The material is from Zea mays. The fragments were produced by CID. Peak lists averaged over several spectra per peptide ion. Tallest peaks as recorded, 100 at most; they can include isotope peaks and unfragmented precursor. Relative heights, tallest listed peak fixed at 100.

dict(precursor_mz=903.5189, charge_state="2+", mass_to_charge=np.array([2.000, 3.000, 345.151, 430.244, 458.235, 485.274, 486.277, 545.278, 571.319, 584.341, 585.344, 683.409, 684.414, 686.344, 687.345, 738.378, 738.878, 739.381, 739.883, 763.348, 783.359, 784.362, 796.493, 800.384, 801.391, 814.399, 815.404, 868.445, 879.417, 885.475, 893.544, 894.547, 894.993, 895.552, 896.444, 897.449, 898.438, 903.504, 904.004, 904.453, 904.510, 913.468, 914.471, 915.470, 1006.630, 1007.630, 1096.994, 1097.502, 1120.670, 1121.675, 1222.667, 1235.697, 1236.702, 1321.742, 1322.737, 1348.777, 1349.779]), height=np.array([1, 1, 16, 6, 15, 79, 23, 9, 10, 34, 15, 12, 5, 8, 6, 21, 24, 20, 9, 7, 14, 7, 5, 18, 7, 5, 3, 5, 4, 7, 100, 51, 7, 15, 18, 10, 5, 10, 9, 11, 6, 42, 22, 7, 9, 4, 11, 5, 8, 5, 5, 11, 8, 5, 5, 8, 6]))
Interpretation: VNMILDNLPLVVPVNR
Conf.: high
Alternative assignments: n/a
Elemental formula: C81H140N22O22S
Cleavages seen: 10 of 15
Labelled peaks: 893.544 -> y8, 485.274 -> y4, 894.547 -> y8 M+1, 913.468 -> b8, 584.341 -> y5, 486.277 -> y4 M+1, 914.471 -> b8 M+1, 800.384 -> b7, 896.444 -> b8-NH3, 345.151 -> b3, 458.235 -> b4, 585.344 -> y5 M+1, 895.552 -> y8 M+2, 783.359 -> b7-NH3, 683.409 -> y6, 1235.697 -> y11, 571.319 -> b5, 903.504 -> parent^2+, 897.449 -> b8-NH3 M+1, 904.004 -> parent^2+ M+1, 1006.630 -> y9, 1120.670 -> y10, 1348.777 -> y12, 686.344 -> b6, 1236.702 -> y11 M+1, 801.391 -> b7 M+1, 915.470 -> b8 M+2, 885.475 -> a8, 894.993 -> parent-NH3^2+, 784.362 -> b7-NH3 M+1, 904.510 -> parent^2+ M+2, 1349.779 -> y12 M+1, 430.244 -> a4, 687.345 -> b6 M+1, 1222.667 -> b11, 1121.675 -> y10 M+1, 1321.742 -> b12, 684.414 -> y6 M+1, 898.438 -> b8-NH3 M+2, 1322.737 -> b12 M+1, 796.493 -> y7, 1007.630 -> y9 M+1